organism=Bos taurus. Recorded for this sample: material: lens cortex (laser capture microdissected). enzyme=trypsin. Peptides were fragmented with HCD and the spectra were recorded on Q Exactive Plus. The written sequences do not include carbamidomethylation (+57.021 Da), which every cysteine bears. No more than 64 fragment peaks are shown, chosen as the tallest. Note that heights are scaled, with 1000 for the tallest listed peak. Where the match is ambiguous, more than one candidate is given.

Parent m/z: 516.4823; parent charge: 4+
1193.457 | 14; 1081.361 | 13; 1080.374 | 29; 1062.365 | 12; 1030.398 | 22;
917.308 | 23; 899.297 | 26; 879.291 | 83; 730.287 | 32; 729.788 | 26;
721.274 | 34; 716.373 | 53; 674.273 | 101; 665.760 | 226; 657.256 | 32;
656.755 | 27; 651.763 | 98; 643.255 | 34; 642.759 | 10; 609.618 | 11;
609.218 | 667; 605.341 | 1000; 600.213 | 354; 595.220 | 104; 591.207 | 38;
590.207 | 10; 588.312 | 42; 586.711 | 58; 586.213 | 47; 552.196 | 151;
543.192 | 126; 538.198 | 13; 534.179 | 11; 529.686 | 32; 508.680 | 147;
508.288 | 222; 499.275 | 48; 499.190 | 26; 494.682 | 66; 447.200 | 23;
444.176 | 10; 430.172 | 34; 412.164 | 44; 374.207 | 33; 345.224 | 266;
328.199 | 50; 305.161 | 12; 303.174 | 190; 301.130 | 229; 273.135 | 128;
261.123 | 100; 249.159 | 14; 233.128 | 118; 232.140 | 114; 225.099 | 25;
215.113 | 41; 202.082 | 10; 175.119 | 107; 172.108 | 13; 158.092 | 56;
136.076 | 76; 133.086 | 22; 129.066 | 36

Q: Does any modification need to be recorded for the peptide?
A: No, none to report.

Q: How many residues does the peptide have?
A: It contains 17 residues.

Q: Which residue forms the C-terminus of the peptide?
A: Arginine, written R.

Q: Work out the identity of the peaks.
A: {"y1 +R": 175.119, "y2 +G": 232.140, "y3 +L": 345.224, "y4 +Y": 508.288, "y5 +P": 605.341, "y5++": 303.174, "b2 +HY": 301.130, "b3 +E": 430.172, "b4 +C": 590.207, "b7 +SSD": 879.291, "b8++ +H": 508.680, "b9++ +S": 552.196, "b10++ +N": 609.218, "b11++ +L": 665.760, "b11+++": 444.176, "b12++ +Q": 729.788, "y1-NH3": 158.092, "y2-NH3": 215.113, "y3-NH3": 328.199, "y5-NH3": 588.312, "y6-NH3": 716.373, "b3-H2O": 412.164, "b9-H2O++": 543.192, "b10-H2O++": 600.213, "b11-H2O++": 656.755, "b12-NH3++": 721.274, "a2": 273.135, "int SN": 202.082, "int HS": 225.099, "int PY-CO": 233.128, "int PY": 261.123, "int PYL": 374.207, "immonium Y": 136.076, "b11-H2O++ iso1": 657.256, "b12++ iso1": 730.287}

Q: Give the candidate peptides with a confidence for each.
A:
  HYECSSDHSNLQPYLGR (confidence 99%)

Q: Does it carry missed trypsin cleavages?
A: No missed cleavages.